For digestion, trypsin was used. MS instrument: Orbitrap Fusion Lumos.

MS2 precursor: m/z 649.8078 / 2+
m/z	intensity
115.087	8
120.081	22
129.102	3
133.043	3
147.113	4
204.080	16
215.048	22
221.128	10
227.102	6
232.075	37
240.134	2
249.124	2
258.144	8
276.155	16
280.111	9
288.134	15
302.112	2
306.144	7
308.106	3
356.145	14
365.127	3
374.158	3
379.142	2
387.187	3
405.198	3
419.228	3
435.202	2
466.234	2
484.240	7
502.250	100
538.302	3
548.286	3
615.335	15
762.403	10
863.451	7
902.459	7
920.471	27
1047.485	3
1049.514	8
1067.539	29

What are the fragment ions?
- 147.113: y1 +K
- 276.155: y2 +E
- 405.198: y3 +E
- 502.250: y4 +P
- 615.335: y5 +L
- 762.403: y6 +F
- 863.451: y7 +T
- 920.471: y8 +G
- 1067.539: y9 +F
- 232.075: b2 +AC(cam)
- 379.142: b3 +F
- 129.102: y1-H2O
- 258.144: y2-H2O
- 387.187: y3-H2O
- 484.240: y4-H2O
- 902.459: y8-H2O
- 204.080: a2
- 221.128: internal TF-CO
- 227.102: internal PE
- 249.124: internal TF
- 280.111: internal C(cam)F-CO
- 288.134: internal FGT-H2O
- 306.144: internal FGT
- 308.106: internal C(cam)F
- 356.145: internal PEE
- 365.127: internal C(cam)FG
- 419.228: internal GTFL
- 120.081: immonium F
- 133.043: immonium C(cam)

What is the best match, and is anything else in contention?
AC(cam)FGTFLPEEK (99%)

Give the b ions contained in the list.
b2 and b3.

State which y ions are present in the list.
y1, y2, y3, y4, y5, y6, y7, y8 and y9.

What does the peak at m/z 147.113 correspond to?
m/z 147.113 = y1; the last residue (K), charge 1+.

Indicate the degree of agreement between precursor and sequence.
With a calculated m/z of 649.8079, the error comes to -0.2 ppm.